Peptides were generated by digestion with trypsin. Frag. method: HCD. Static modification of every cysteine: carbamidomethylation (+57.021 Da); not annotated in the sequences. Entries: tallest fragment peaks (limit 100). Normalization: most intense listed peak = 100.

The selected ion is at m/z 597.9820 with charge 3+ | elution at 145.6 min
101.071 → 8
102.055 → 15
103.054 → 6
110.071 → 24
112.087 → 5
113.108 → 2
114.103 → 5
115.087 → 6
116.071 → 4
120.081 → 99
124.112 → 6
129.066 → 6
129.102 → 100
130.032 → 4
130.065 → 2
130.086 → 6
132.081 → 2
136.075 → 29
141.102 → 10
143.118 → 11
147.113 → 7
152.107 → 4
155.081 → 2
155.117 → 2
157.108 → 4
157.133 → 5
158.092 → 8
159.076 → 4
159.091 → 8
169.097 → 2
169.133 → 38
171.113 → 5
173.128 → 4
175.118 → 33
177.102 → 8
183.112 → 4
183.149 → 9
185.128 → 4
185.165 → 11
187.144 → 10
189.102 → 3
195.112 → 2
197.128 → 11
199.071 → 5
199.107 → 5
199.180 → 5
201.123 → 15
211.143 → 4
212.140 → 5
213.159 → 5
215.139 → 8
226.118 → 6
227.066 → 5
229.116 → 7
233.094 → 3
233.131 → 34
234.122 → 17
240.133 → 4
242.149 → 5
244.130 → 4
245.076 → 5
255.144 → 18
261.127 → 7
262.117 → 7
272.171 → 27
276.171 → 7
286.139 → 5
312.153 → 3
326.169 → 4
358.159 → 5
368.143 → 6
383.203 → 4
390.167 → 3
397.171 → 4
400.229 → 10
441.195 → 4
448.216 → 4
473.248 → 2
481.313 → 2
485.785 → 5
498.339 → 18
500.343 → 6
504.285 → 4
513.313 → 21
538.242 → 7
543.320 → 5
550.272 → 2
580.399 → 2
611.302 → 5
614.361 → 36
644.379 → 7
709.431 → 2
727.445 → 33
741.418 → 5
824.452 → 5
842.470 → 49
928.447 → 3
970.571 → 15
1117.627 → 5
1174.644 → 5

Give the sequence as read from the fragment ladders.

The neutral mass of the precursor (m/z 597.9820, 3+) is 1790.924 Da.

The y ladder begins at 19.018 (water plus a proton) and is read from the C-terminus:
y1 175.118: +156.100 = R
y2 272.171: +97.053 = P
y3 400.229: +128.058 = Q
y4 513.313: +113.084 = L/I
y5 614.361: +101.048 = T
y6 727.445: +113.084 = L/I
y7 842.470: +115.025 = D
y8 970.571: +128.101 = K
y9 1117.627: +147.056 = F
y10 1174.644: +57.017 = G
Whole peptide (MH+) minus the last y ion: 617.29 = a gap of unknown composition

b series, read from the N-terminus, beginning at a proton (1.007):
b2 261.127: +260.120 = a gap consistent with L/I + M(+15.99), or P + Y
b3 390.167: +129.040 = E

Joining the ladders at b 390.167 and y 1174.644: 228.13 = a gap consistent with D + L/I, or E + V

The steps fix [260.120]E[228.13]GFKDLTLQPR, where a mass stands for residues that they leave open. I and L are not distinguished.

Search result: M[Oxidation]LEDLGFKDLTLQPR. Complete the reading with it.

M[Oxidation]L weighs 260.119, for the gap of 260.120.
DL weighs 228.111, for the gap of 228.13.
The whole peptide comes to 1790.924 Da, against 1790.924 measured.

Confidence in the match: 99%
Interpreted peaks: 175.118 [y1]; 272.171 [y2]; 400.229 [y3]; 513.313 [y4]; 614.361 [y5]; 727.445 [y6]; 842.470 [y7]; 970.571 [y8]; 485.785 [y8++]; 1117.627 [y9]; 1174.644 [y10]; 644.379 [y11++]; 261.127 [b2]; 390.167 [b3]; 157.108 [y1-H2O]; 158.092 [y1-NH3]; 255.144 [y2-NH3]; 383.203 [y3-NH3]; 709.431 [y6-H2O]; 824.452 [y7-H2O]; 197.128 [b2-CH4SO]; 326.169 [b3-CH4SO]; 441.195 [b4-CH4SO]; 611.302 [b6-CH4SO]; 233.131 [a2]; 143.118 [internal LG-CO]; 171.113 [internal LG]; 187.144 [internal LT-CO]; 201.123 [internal DL-CO]; 215.139 [internal LT]; 226.118 [internal QP]; 227.066 [internal ED-H2O]; 229.116 [internal DL]; 242.149 [internal LQ]; 244.130 [internal KD]; 245.076 [internal ED]; 276.171 [internal FK]; 286.139 [internal DLG]; 358.159 [internal LED]; 448.216 [internal GFKD]; 101.071 [Q immonium]; 102.055 [E immonium]; 112.087 [R-NH3 immonium]; 120.081 [F immonium]